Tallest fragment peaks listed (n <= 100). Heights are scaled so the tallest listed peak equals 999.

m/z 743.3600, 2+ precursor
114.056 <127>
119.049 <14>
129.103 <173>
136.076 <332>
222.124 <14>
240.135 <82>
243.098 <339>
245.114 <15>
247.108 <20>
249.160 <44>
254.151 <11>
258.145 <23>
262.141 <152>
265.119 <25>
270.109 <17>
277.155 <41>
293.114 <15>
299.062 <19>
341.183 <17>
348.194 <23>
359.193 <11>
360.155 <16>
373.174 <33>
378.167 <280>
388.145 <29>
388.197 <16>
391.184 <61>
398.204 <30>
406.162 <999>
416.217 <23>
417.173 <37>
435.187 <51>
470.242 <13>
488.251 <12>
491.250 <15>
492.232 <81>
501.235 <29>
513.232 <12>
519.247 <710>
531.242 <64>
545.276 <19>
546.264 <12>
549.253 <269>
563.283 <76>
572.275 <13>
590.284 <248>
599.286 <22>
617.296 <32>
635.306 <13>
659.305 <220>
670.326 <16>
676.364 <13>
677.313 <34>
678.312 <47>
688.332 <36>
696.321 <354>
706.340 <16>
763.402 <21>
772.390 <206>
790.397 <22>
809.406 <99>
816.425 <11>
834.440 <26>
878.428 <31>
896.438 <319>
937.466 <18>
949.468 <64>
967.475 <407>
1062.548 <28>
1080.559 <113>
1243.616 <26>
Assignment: (+42.01)-AEYLASIFGTEKD 0.99
PTMs: acetylation on the N-terminus
Theoretical neutral mass: 1484.7035 Da
Mass error: +1.3 ppm
Share of listed intensity explained: 89%
Neutral mass: 1484.705 Da
Order not shown by the fragments: K12-D13
Annotated peaks:
114.056  b1
136.076  imm(Y)
240.135  internal-EK-H2O
243.098  b2
245.114  y2-NH3
249.160  internal-YL-CO
258.145  internal-EK
262.141  y2
265.119  internal-EY-CO
277.155  internal-YL
293.114  internal-EY
341.183  internal-TEK-H2O
348.194  internal-YLA
359.193  internal-TEK
373.174  y3-H2O
378.167  a3
391.184  y3
406.162  b3
416.217  internal-GTEK
435.187  internal-FGTE
491.250  a4
492.232  y4
501.235  b4-H2O
519.247  b4
531.242  y5-H2O
549.253  y5
572.275  b5-H2O
590.284  b5
659.305  b6-H2O
677.313  b6
678.312  y6-H2O
696.321  y6
772.390  b7-H2O
790.397  b7
809.406  y7
878.428  y8-H2O
896.438  y8
937.466  b8
949.468  y9-H2O
967.475  y9
1062.548  y10-H2O
1080.559  y10
1243.616  y11

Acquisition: The sample was sourced from Homo sapiens. The spectra were recorded with HCD fragmentation.